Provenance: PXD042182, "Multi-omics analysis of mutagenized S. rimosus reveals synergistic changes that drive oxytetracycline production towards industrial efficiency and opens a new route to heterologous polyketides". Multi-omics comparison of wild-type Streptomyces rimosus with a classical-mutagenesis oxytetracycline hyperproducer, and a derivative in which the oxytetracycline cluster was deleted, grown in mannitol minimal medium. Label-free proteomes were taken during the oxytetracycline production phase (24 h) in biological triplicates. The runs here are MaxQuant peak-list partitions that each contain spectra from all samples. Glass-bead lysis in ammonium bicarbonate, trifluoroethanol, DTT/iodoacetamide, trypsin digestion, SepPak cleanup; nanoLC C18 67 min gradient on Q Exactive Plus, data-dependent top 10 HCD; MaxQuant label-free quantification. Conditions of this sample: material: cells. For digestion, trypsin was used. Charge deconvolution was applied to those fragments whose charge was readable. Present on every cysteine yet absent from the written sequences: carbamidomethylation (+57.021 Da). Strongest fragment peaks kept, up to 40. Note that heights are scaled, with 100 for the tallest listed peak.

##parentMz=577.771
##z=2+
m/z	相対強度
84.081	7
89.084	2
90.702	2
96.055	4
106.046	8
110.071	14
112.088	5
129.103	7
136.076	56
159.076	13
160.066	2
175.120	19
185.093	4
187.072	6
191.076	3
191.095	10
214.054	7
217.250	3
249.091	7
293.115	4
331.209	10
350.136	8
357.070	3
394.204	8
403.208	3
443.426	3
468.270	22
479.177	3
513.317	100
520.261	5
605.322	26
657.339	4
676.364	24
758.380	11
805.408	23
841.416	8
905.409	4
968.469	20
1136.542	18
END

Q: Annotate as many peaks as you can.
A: 175.120 (y1 +R), 331.209 (y3 +GV), 468.270 (y4 +H), 605.322 (y5 +H), 676.364 (y6 +A), 805.408 (y7 +E), 403.208 (y7 2+), 968.469 (y8 +Y), 520.261 (y9 2+ +A), 187.072 (b2 +DA), 350.136 (b3 +Y), 479.177 (b4 +E), 394.204 (y7-H2O 2+), 159.076 (a2), 293.115 (int YE), 110.071 (immonium H), 112.088 (immonium R-NH3), 136.076 (immonium Y)

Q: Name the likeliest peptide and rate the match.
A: DAYEAHHGVR
Assignment confidence: confident, 99%

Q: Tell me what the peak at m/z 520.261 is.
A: Ion y9 2+ is the peak at m/z 520.261: the last 9 residues (AYEAHHGVR), charge 2+.

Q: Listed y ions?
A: y1, y3, y4, y5, y6, y7, y8 and y9.

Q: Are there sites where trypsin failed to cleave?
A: Missed sites: 0.

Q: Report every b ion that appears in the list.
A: b2, b3 and b4.